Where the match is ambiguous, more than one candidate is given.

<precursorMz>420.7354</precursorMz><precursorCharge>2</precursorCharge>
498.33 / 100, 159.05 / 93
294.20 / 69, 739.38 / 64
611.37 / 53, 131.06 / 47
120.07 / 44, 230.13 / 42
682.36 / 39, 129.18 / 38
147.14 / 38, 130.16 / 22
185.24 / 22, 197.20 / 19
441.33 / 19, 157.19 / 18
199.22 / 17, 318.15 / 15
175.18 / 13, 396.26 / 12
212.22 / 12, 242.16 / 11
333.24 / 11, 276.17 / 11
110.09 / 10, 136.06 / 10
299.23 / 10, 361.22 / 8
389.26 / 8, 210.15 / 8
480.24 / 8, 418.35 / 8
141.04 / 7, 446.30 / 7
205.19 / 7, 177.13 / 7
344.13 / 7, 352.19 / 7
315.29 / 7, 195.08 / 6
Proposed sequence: TGAIGFFK - high, 99%
Error: +2.5 ppm | Explained intensity: 71% | Bonds covered: 7 of 7 | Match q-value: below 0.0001 | Protein: Putative virion structural protein 25 (SPN3US_0258, G5DF01) | Stretches of unproven order: none
Matched peaks: {"y(1)+": 147.14, "y(2)+": 294.20, "y(3)+": 441.33, "y(4)+": 498.33, "y(5)+": 611.37, "y(6)+": 682.36, "y(7)+": 739.38, "b(2)+": 159.05, "b(3)+": 230.13, "y(1)-H2O+": 129.18, "y(2)-H2O+": 276.17, "y(4)-H2O+": 480.24, "b(2)-H2O+": 141.04, "a(2)+": 131.06, "a(4)+": 315.29, "Imm-F": 120.07}

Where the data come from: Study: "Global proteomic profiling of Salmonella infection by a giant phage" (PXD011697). Organism of origin: Salmonella phage SPN3US. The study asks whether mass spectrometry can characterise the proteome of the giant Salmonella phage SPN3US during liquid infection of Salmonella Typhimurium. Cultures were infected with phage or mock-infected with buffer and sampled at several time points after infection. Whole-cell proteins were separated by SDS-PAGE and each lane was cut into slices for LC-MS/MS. Experimental condition: material: cells; medium: M9CA medium with glucose. Enzymatic digestion was performed using trypsin. The experiment used Orbitrap Fusion Lumos as its mass spectrometer. MS2 resolution: low (0.5 m/z tolerance).